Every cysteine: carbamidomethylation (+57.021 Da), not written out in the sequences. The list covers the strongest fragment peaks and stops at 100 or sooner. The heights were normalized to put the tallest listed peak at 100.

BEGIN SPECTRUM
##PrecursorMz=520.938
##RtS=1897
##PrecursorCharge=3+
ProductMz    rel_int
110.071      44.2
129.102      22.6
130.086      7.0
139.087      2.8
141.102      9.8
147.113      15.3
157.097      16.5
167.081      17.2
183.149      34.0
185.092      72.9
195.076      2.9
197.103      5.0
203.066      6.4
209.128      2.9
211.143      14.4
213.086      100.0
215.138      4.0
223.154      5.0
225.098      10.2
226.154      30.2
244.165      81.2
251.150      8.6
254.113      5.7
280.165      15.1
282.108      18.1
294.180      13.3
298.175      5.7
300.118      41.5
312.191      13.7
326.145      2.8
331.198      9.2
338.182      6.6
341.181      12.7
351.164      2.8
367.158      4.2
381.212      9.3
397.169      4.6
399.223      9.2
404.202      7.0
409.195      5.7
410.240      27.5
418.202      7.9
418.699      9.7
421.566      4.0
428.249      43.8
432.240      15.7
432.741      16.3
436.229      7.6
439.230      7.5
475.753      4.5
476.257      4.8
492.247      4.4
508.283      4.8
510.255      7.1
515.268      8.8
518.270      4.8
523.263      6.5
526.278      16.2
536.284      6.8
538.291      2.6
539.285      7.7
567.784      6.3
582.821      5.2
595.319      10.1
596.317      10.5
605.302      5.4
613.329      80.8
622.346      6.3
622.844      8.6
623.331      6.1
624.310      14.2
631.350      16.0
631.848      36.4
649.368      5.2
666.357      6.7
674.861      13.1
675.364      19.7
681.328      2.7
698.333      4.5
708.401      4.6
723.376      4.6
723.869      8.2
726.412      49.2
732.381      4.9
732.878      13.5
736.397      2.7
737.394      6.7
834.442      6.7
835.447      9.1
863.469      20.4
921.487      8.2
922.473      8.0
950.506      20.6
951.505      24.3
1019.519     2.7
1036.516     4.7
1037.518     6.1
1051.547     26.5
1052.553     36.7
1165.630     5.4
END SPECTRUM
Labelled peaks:
| m/z | ion |
|---|---|
| 147.113 | y1 |
| 244.165 | y2 |
| 331.198 | y3 |
| 428.249 | y4 |
| 613.329 | y6 |
| 726.412 | y7 |
| 863.469 | y8 |
| 432.240 | y8(2+) |
| 950.506 | y9 |
| 475.753 | y9(2+) |
| 1051.547 | y10 |
| 526.278 | y10(2+) |
| 582.821 | y11(2+) |
| 631.350 | y12(2+) |
| 674.861 | y13(2+) |
| 732.381 | y14(2+) |
| 213.086 | b2 |
| 300.118 | b3 |
| 397.169 | b4 |
| 510.255 | b5 |
| 698.333 | b7 |
| 418.202 | b8(2+) |
| 129.102 | y1-H2O |
| 130.086 | y1-NH3 |
| 226.154 | y2-H2O |
| 157.097 | y3-H2O(2+) |
| 410.240 | y4-H2O |
| 538.291 | y5-H2O |
| 539.285 | y5-NH3 |
| 595.319 | y6-H2O |
| 708.401 | y7-H2O |
| 622.346 | y12-H2O(2+) |
| 666.357 | y13-NH3(2+) |
| 723.376 | y14-H2O(2+) |
| 723.869 | y14-NH3(2+) |
| 195.076 | b2-H2O |
| 282.108 | b3-H2O |
| 492.247 | b5-H2O |
| 409.195 | b8-H2O(2+) |
| 185.092 | a2 |
| 515.268 | precursor-NH3(3+) |
| 183.149 | internal-PI-CO |
| 197.103 | internal-SH-CO |
| 203.066 | internal-DS |
| 211.143 | internal-PI |
| 215.138 | internal-IT |
| 223.154 | internal-HL-CO |
| 225.098 | internal-SH |
| 251.150 | internal-HL |
| 280.165 | internal-SPI-H2O |
| 294.180 | internal-PIT-H2O |
| 298.175 | internal-SPI |
| 312.191 | internal-PIT |
| 326.145 | internal-TSH |
| 338.182 | internal-SHL |
| 399.223 | internal-SPIT |
| 436.229 | internal-HLGQ |
| 439.230 | internal-ITSH |
| 536.284 | internal-PITSH |
| 649.368 | internal-PITSHL |
| 110.071 | imm H |
| 432.741 | y8(2+) iso1 |
| 476.257 | y9(2+) iso1 |
| 622.844 | y12-H2O(2+) iso1 |
| 675.364 | y13(2+) iso1 |
| 951.505 | y9 iso1 |
Suggested sequence: PDSPITSHLGQPSPK
Confidence: high
Close rivals: none in contention
Molecular formula: C68H109N19O23
Intensity explained: 80%
Cleavages seen: 13 of 14
Protein match: Ectodysplasin-A (EDA, Q92838)
Position in protein: 98-112
Neutral mass: 1559.792 Da
Residues whose order the peaks leave open: G10-Q11

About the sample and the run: Species of origin: Homo sapiens. How were the ions fragmented? By HCD.